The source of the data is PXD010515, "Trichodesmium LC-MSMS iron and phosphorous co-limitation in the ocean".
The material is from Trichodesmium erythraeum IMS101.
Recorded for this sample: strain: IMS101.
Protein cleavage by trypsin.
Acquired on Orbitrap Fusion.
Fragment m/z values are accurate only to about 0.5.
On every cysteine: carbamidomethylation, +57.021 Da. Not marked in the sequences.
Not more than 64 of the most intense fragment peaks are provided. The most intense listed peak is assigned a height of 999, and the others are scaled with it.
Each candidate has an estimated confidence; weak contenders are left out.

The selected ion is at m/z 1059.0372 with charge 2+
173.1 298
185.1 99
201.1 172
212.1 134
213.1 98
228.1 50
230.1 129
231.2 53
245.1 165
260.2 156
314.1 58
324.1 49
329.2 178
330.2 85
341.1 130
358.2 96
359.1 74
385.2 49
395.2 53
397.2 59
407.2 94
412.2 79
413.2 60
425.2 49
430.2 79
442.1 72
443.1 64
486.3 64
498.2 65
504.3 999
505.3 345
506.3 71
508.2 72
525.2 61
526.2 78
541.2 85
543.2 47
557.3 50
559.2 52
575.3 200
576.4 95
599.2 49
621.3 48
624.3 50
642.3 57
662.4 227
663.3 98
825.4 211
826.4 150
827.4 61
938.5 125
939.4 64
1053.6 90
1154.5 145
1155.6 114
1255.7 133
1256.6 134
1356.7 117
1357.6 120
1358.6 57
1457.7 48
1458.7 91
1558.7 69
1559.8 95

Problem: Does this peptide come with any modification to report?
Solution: No, there is none to report.

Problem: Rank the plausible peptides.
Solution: TVQTETTTTTDIYSAPFIK
Assignment confidence: 0.99
Next best: none

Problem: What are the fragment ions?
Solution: y4 504.3 | y4 13C 505.3 | a2 173.1 | y6 662.4 | y7 825.4 | y5 575.3 | b3 329.2 | b2 201.1 | y2 260.2 | y10 1154.5 | y11 1255.7 | y8 938.5 | y12 13C 1357.6 | y12 1356.7 | y10 13C 1155.6 | y6 13C 663.3 | y5 13C 576.4 | y3 407.2 | y9 1053.6 | b5-H2O 541.2 | b4 430.2 | b4-H2O 412.2 | y14 1558.7 | y4-H2O 486.3 | y8 13C 939.4 | b6-H2O 642.3 | b5 559.2 | y5-H2O 557.3 | y13 1457.7

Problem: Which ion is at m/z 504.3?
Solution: m/z 504.3: y4, the last 4 residues (PFIK), charge 1+.

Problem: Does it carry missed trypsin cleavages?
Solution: Zero.